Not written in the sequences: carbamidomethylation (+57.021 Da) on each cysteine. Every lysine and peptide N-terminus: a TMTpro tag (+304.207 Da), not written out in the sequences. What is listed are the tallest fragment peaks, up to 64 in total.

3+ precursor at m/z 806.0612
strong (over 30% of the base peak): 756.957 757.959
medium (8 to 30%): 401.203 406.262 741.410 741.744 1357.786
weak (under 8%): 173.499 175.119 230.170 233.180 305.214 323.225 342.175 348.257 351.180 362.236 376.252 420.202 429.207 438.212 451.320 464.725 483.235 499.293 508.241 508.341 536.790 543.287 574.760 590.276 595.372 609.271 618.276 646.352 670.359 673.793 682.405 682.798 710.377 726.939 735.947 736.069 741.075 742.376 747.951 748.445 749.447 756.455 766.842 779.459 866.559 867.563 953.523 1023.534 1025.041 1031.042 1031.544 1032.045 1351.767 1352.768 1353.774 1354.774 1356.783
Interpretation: GHSDSSASDSEVSSPSSGK
Probability: 0.90
PTMs: only the fixed ones; Formula: C85[13C]14H160N24[15N]4O41; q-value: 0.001; Protein match: Protein phosphatase 4, regulatory subunit 2 (Ppp4r2, D4A8H5); Residues: 211-229; Measured neutral mass: 2415.162 Da
Matched peaks: 305.214 -> intact tag; 342.175 -> b4-H2O^2; 351.180 -> b4^2; 362.236 -> b1; 429.207 -> b6-H2O^2; 438.212 -> b6^2; 451.320 -> y1; 464.725 -> b7-H2O^2; 499.293 -> b2; 508.241 -> b8-H2O^2; 508.341 -> y2; 574.760 -> b9^2; 595.372 -> y3; 609.271 -> b10-H2O^2; 618.276 -> b10^2; 673.793 -> b11-H2O^2; 682.405 -> y4; 682.798 -> b11^2; 766.842 -> b13-H2O^2; 779.459 -> y5; 953.523 -> y7

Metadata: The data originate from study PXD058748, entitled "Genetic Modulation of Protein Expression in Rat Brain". The sample was sourced from Rattus norvegicus. Sample details: material: whole brain. Proteins were digested with trypsin. Peptides were fragmented with HCD and the spectra were recorded on Orbitrap Fusion.